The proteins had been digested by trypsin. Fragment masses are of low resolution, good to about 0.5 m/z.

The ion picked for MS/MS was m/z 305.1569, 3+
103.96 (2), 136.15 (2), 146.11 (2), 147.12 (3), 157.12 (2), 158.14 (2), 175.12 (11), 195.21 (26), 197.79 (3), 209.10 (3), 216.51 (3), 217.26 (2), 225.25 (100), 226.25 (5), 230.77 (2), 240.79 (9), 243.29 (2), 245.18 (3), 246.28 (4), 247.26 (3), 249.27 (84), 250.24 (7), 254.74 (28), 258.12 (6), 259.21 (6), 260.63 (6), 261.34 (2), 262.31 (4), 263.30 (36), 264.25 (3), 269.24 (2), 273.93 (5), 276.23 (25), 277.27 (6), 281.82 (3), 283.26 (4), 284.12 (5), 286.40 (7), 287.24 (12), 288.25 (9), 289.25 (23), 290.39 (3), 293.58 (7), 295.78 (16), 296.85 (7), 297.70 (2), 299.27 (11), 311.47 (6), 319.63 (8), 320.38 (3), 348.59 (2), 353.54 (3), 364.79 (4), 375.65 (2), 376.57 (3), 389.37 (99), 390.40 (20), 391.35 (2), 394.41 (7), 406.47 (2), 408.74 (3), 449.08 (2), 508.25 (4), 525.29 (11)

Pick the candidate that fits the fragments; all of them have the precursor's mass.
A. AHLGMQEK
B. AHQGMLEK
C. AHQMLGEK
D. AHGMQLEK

B, i.e. AHQGMLEK.

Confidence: high
Peak identities: 389.37 -> y3; 263.30 -> b5++; 195.21 -> y3++; 276.23 -> y2; 289.25 -> y5++; 390.40 -> y3 M+1; 299.27 -> prec-H2O+++; 525.29 -> b5; 394.41 -> b4; 209.10 -> b2; 147.12 -> y1